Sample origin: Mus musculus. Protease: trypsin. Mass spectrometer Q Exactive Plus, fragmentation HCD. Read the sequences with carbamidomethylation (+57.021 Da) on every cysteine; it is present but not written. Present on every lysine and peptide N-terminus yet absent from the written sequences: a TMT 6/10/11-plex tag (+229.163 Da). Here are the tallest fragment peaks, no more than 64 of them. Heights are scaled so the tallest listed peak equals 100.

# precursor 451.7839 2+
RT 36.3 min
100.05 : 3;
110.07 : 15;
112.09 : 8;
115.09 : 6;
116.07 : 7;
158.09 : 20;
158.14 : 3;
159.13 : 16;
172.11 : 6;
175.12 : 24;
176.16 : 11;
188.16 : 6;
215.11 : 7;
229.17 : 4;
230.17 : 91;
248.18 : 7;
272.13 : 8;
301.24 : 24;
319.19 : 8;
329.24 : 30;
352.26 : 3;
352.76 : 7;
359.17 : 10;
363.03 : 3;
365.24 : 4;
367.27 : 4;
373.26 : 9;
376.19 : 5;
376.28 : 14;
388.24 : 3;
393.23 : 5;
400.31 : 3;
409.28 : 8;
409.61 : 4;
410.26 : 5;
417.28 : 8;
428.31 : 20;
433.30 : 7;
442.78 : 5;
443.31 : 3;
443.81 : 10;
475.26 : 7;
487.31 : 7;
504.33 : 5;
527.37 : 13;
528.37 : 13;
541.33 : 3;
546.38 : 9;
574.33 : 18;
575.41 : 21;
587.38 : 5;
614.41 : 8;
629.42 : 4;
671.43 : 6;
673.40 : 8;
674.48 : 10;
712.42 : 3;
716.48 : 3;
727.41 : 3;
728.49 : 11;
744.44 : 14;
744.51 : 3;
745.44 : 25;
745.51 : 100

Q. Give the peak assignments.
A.
Imm-R-NH3	112.09
y1-NH3	158.09
y1	175.12
y2-NH3	215.11
whole tag	230.17
y3-NH3	272.13
a1	301.24
b1	329.24
y4-NH3	359.17
y4	376.19
a2	400.31
b2	428.31
precursor-H2O²⁺	442.78
y5	475.26
b3	527.37
y6	574.33
b4	614.41
b5	671.43

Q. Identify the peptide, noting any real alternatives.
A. VVVSGGR, 99%

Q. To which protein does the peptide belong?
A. Electron transfer flavoprotein subunit alpha, mitochondrial (Etfa, Q99LC5), residues 217 to 223.

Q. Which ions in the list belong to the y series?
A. y1, y4, y5 and y6.

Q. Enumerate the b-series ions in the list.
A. b1, b2, b3, b4 and b5.

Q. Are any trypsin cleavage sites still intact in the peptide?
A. None were missed.